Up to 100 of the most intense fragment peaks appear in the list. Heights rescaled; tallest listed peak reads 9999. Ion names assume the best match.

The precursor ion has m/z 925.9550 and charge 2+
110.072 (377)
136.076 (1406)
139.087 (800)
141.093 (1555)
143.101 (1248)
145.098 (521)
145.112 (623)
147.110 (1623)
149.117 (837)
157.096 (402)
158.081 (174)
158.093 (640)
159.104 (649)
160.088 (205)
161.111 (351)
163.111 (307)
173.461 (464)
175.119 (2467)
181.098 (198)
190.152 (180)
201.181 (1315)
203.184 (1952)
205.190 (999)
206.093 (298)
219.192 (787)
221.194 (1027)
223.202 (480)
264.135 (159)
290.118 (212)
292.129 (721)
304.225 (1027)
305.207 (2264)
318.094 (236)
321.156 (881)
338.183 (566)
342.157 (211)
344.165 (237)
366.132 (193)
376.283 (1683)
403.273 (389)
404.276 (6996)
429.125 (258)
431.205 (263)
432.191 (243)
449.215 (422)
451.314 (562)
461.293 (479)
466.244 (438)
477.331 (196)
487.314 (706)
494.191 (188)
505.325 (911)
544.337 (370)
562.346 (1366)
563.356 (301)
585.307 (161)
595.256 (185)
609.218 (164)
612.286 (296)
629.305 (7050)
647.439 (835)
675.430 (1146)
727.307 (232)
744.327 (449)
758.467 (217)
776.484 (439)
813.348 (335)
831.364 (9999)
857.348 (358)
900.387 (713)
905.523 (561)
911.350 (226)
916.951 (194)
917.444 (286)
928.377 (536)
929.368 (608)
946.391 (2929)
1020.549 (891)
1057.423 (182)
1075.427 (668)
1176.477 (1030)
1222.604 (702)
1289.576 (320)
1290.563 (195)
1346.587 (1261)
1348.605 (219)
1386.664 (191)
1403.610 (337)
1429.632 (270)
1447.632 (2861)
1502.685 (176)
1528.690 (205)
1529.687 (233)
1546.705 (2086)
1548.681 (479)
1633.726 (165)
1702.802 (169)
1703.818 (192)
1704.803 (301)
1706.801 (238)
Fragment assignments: y1 +R at 175.119, y2 +Y at 338.183, y3 +Q at 466.244, y4 +Y at 629.305, y5 +D at 744.327, y6 +S at 831.364, y7 +N[Deamidated] at 946.391, y8 +E at 1075.427, y9 +T at 1176.477, y10 +L at 1289.576, y11 +G at 1346.587, y12 +T at 1447.632, b1 +[iTRAQ8plex]-V at 404.276, b2 +T at 505.325, b3 +G at 562.346, b4 +L at 675.430, b5 +T at 776.484, b6 +E at 905.523, b7 +N[Deamidated] at 1020.549, b9 +SD at 1222.604, y1-NH3 at 158.093, y2-NH3 at 321.156, y3-NH3 at 449.215, y4-NH3 at 612.286, y5-NH3 at 727.307, y6-H2O at 813.348, y7-H2O at 928.377, y7-NH3 at 929.368, y8-H2O at 1057.423, y12-H2O at 1429.632, b2-H2O at 487.314, b3-H2O at 544.337, b5-H2O at 758.467, a1 at 376.283, a2 at 477.331, a4 at 647.439, parent-H2O++ at 916.951, parent-NH3++ at 917.444, int(YQ-CO) at 264.135, int(YQ) at 292.129, int(N[Deamidated]SD) at 318.094, int(SDY) at 366.132, int(SDYQ) at 494.191, Imm-Y at 136.076
Best hit: [iTRAQ8plex]-VTGLTEN[Deamidated]SDYQYR
Confidence in the match: 99%
Not ruled out: none in contention
PTMs: an iTRAQ 8-plex tag on the N-terminus and deamidation on N7 | Molecular formula: C73[13C]7H123N20[15N]O29 | Mass error: -2.5 ppm | Intensity explained: 64% | Bond coverage: 12 of 12 | Measured neutral mass: 1849.895 Da

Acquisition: Sample organism: Sus scrofa domesticus. Sample conditions: run type: fraction series; strain: Duroc x Landrace x Large White crossbred; material: longissimus dorsi skeletal muscle; multiplexed diets: control (1.31% lysine), lysine deficiency (0.83% lysine), lysine rescue, pooled reference; fraction: 8. The sample was digested using trypsin. Spectra from Orbitrap Fusion, fragmentation method HCD.